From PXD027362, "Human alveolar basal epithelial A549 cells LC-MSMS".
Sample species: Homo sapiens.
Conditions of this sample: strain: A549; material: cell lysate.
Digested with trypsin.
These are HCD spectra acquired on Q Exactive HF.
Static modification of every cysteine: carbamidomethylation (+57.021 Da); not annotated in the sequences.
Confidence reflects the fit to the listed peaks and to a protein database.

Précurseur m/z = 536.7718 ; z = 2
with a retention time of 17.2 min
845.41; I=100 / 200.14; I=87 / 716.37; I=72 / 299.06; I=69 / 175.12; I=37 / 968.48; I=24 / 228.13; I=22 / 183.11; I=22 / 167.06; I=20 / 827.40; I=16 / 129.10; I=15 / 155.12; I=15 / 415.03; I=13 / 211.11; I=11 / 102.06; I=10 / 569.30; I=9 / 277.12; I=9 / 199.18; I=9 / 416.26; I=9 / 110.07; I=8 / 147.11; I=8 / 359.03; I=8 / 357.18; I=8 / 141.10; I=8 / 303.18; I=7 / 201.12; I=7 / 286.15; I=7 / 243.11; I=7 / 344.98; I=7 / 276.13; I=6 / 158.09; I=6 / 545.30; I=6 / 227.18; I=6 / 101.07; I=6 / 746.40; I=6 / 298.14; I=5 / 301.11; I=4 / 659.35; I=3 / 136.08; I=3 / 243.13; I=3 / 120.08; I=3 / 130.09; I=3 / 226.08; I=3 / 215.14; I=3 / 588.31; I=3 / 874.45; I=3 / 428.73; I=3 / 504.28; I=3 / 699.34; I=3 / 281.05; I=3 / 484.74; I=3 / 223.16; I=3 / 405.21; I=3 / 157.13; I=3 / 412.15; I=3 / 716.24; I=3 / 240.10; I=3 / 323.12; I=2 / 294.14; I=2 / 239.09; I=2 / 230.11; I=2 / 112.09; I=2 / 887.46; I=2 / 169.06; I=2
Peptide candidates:
1) NLEGNELQR [0.99]
Elemental formula: C43H73N15O17
Precursor error: -1.7 ppm
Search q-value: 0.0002
Stretches of unproven order: N1-L2
Peak assignments: y7 845.41; a2 200.14; y6 716.37; y1 175.12; b2 228.13; y7-H2O 827.40; b2-NH3 211.11; imm(E) 102.06; y3 416.26; b3 357.18; y2 303.18; y2-NH3 286.15; y1-NH3 158.09; y4 545.30; imm(Q) 101.07; internal-EGN 301.11; y5 659.35; internal-LE 243.13; internal-LE-CO 215.14; y6-NH3 699.34; imm(R-NH3) 112.09